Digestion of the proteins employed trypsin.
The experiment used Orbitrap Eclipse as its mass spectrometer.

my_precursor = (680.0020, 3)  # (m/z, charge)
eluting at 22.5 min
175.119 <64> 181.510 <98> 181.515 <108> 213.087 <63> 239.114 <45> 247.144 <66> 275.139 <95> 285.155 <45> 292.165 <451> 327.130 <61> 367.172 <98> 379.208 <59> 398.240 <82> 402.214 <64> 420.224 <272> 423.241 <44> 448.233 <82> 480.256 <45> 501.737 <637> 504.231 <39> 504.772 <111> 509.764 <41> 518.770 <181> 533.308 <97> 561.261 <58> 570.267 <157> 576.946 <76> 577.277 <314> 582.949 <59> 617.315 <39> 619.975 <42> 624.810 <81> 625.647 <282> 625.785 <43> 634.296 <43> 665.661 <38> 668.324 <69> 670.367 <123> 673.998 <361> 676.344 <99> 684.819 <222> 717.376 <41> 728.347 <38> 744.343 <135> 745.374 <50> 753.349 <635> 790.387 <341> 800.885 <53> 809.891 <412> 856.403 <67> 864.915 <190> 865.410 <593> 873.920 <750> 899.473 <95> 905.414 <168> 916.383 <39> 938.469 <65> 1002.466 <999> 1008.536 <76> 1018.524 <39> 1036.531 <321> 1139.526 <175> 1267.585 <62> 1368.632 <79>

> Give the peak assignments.
ion	m/z
y1 +R	175.12
y3 +C[Carbamidomethyl]L	448.23
y4 +E	577.28
y5 +V	676.34
y6 +N	790.39
y7 +D	905.41
y8 +P	1002.47
y8^2	501.74
y9 +H	1139.53
y9^2	570.27
y10 +Q	1267.59
y10^2	634.30
y11 +T	1368.63
y11^2	684.82
y12^2 +H	753.35
y13^2 +I	809.89
y14^2 +Q	873.92
y14^3	582.95
y15^3 +K	625.65
b2 +YK	292.17
b3 +Q	420.22
b4 +I	533.31
b5 +H	670.37
b7 +TQ	899.47
b8 +H	1036.53
b8^2	518.77
b10^2 +PD	624.81
y9-18^2	561.26
y10-17^2	625.79
y12-18^2	744.34
y13-18^2	800.89
y14-18^2	864.92
y14-17^2	865.41
b2-17	275.14
b3-18	402.21
b8-18	1018.52
b8-18^2	509.76
a8	1008.54
precursor-18^3	674.00
int. PD	213.09
int. HT	239.11
int. PDN	327.13
int. HTQ	367.17
int. QIH	379.21
int. QIHT	480.26
int. HTQH	504.23

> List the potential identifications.
YKQIHTQHPDNVEC[Carbamidomethyl]LR (prob. 99%)